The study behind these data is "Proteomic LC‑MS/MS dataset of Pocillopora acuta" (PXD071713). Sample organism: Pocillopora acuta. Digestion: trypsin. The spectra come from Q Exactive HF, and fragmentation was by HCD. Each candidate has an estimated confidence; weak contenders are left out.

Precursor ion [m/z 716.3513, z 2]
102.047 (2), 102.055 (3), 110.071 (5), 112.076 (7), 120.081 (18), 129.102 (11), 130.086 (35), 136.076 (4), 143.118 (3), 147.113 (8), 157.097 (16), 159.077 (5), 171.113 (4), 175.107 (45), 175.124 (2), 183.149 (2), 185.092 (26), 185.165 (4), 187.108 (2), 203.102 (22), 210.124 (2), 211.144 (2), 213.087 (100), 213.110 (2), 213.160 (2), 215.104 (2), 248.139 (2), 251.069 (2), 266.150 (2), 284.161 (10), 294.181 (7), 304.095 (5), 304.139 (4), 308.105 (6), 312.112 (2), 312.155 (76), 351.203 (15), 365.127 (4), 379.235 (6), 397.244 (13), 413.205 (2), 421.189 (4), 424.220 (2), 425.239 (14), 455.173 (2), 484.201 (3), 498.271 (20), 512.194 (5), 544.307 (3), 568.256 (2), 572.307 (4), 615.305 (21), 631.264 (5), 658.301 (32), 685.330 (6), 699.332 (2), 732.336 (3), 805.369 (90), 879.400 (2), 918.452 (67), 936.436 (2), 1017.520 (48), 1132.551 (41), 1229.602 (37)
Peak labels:
mz,ion
120.081,immonium F
129.102,y1-H2O
130.086,y1-NH3
147.113,y1
175.107,a2
185.092,b2-H2O
185.165,internal-VI-CO
187.108,internal-DV-CO
203.102,b2
213.087,internal-PD
213.160,internal-VI
215.104,internal-DV
294.181,y2
308.105,internal-FC[+57.0215]
312.155,internal-PDV
351.203,y3
365.127,internal-C[+57.0215]FG
413.205,internal-TPDV
421.189,internal-IFC[+57.0215]
425.239,internal-PDVI
455.173,internal-FC[+57.0215]F
498.271,y4
512.194,internal-FC[+57.0215]FG
568.256,internal-IFC[+57.0215]F
572.307,internal-PDVIF
615.305,y10 2+
658.301,y5
732.336,internal-PDVIFC[+57.0215]
805.369,y6
918.452,y7
1017.520,y8
1132.551,y9
1229.602,y10
Peptide: TTPDVIFC[+57.0215]FGFK (confidence 99%)
Molecular formula: C68H98N14O18S; Theoretical neutral mass: 1430.6904 Da; Intensity explained: 85%; Cleavages seen: 10 of 11; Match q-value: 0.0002; Observed mass: 1430.688 Da; Order not fixed by the main ion series: none